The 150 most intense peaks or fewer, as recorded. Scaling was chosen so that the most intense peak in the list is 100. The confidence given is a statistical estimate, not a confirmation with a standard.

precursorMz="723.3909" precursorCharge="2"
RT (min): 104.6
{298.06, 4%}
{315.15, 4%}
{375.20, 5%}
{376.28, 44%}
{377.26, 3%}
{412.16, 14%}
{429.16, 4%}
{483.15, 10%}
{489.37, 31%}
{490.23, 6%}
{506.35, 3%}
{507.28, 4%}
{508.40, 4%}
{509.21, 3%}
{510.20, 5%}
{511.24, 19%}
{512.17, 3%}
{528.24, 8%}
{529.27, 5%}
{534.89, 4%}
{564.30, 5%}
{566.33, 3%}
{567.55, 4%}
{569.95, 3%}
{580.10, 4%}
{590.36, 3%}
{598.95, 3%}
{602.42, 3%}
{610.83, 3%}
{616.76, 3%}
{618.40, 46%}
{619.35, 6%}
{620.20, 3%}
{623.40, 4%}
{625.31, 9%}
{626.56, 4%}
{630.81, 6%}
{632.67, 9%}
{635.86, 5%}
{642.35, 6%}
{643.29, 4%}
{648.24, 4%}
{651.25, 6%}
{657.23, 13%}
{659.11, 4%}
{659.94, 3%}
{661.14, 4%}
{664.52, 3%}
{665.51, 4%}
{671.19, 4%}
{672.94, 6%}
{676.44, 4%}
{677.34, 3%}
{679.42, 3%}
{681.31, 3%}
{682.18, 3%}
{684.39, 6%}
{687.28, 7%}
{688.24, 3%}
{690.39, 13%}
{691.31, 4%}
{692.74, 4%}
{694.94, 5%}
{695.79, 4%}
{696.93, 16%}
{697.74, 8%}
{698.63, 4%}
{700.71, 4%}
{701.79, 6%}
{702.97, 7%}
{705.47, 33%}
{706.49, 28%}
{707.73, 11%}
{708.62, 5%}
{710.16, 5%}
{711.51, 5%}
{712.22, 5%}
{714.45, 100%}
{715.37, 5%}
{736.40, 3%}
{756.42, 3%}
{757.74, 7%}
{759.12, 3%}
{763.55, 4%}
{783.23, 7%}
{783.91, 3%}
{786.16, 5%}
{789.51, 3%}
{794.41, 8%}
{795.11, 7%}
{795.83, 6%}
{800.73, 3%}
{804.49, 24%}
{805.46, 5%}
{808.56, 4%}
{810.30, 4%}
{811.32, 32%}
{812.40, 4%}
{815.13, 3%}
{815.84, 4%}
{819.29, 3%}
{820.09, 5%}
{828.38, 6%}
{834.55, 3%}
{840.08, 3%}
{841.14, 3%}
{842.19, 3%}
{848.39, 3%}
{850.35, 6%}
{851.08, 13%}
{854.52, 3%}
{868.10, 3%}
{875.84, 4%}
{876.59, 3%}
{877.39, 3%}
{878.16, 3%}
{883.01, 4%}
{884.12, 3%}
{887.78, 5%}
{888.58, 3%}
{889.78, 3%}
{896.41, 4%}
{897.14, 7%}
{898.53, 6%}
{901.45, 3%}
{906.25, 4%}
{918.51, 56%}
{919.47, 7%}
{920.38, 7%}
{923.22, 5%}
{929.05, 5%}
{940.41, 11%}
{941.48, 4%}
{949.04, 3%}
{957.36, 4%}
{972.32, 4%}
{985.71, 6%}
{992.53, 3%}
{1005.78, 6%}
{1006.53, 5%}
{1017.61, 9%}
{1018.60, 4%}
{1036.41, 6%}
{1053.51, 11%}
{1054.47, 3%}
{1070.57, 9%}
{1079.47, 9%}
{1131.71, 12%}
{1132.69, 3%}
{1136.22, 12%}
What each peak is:
mz,ion
376.28,y1 +K(tmt)
489.37,y2 +I
618.40,y3 +E
804.49,y4 +W
918.51,y5 +N
1017.61,y6 +V
1131.71,y7 +N
315.15,b2 +QW
429.16,b3 +N
528.24,b4 +V
642.35,b5 +N
828.38,b6 +W
957.36,b7 +E
1070.57,b8 +I
412.16,b3-NH3
511.24,b4-NH3
625.31,b5-NH3
811.32,b6-NH3
940.41,b7-NH3
1053.51,b8-NH3
714.45,prec-H2O²⁺
377.26,y1 M+1
490.23,y2 M+1
512.17,b4-NH3 M+1
619.35,y3 M+1
805.46,y4 M+1
812.40,b6-NH3 M+1
919.47,y5 M+1
941.48,b7-NH3 M+1
1018.60,y6 M+1
1054.47,b8-NH3 M+1
1132.69,y7 M+1
Leading candidate: QWNVNWEIK(tmt)
Estimated confidence: 99%
Not ruled out: none close
PTMs: a TMT 6/10/11-plex tag on K9
Calculated monoisotopic mass: 1444.7666 Da
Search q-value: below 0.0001
From protein: Fermitin family homolog 2 (FERMT2, Q96AC1)

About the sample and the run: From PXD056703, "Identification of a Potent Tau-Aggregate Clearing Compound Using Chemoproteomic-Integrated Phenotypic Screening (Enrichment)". Biological source: Homo sapiens. Live SH-SY5Y cells treated with probe (5 µM) ± competitor (25 µM) 30 min; lysis, CuAAC click to biotin-azide, MeOH/CHCl3 precipitation, reduction/alkylation, streptavidin enrichment, on-bead trypsin digestion, TMT labelling, fractionation; Orbitrap Fusion Lumos. Experimental condition: strain: SH-SY5Y; material: cell lysate; extract: streptavidin enrichment of probe-labelled proteins. Digestion of the proteins employed trypsin. How were the spectra acquired? On Orbitrap Fusion Lumos, using CID. Fragment tolerance: 0.5 m/z.